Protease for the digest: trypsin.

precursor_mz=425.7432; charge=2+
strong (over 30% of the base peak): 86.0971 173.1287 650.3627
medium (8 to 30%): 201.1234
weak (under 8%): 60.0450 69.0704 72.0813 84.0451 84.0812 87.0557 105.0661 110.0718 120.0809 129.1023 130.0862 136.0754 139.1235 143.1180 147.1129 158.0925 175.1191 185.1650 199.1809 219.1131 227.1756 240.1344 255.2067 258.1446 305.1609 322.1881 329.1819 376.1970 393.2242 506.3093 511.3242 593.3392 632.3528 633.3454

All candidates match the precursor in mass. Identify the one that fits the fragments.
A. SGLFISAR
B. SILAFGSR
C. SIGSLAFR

C (SIGSLAFR).

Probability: 0.99
Marked peaks:
mz,ion
173.13,a(2)
650.36,y(6)
86.10,imm L/I
201.12,b(2)
175.12,y(1)
393.22,y(3)
593.34,y(5)
506.31,y(4)
305.16,y(2)-NH3
258.14,b(3)
60.05,a(1)
632.35,y(6)-H2O
120.08,imm F
240.13,b(3)-H2O
376.20,y(3)-NH3
329.18,int. GSLA
322.19,y(2)
158.09,y(1)-NH3
219.11,int. AF